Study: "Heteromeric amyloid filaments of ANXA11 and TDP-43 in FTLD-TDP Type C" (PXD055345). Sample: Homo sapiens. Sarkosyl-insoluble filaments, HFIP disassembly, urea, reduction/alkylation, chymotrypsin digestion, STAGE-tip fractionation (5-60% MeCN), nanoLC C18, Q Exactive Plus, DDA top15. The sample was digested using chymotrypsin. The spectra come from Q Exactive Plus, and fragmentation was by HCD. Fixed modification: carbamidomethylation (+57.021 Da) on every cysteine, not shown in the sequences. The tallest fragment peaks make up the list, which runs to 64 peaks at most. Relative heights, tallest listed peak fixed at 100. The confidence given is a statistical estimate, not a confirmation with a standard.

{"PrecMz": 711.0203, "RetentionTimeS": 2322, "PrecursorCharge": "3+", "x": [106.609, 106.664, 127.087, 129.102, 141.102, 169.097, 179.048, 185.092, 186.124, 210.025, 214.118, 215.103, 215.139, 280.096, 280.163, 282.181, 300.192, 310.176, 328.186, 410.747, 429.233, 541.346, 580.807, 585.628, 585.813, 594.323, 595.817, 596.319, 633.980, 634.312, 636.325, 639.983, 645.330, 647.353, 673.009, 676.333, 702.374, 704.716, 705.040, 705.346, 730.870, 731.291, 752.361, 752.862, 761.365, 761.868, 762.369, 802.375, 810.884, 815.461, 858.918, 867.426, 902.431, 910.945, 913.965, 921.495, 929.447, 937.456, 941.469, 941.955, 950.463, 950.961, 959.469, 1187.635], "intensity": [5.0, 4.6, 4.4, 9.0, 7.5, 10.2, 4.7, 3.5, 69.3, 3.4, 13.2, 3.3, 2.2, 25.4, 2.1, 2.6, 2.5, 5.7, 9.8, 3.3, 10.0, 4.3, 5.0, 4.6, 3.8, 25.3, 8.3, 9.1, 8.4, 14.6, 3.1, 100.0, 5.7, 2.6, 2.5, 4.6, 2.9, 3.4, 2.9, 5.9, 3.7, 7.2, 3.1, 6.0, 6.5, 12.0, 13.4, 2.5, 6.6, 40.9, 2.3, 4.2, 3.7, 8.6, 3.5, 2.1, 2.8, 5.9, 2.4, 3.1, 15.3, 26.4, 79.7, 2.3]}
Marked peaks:
410.747 → y6²⁺
1187.635 → y9
594.323 → y9²⁺
730.870 → y12²⁺
810.884 → y13²⁺
867.426 → y14²⁺
910.945 → y15²⁺
959.469 → y16²⁺
639.983 → y16³⁺
673.009 → y17³⁺
214.118 → b2
585.813 → y9-NH3²⁺
802.375 → y13-NH3²⁺
858.918 → y14-NH3²⁺
902.431 → y15-NH3²⁺
950.463 → y16-H2O²⁺
950.961 → y16-NH3²⁺
186.124 → a2
705.346 → parent-NH3³⁺
185.092 → int PS
Peptide candidates:
* NVPSLCGTDHTERRGRIY (0.90)
Calculated mass: 2130.0389 Da
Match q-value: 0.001
From protein: Protein kinase C beta type (PRKCB, P05771)
Protein's organism: Homo sapiens
Observed mass: 2130.039 Da
Residues the ladder does not order: G7-D9, H10-E12, R13-Y18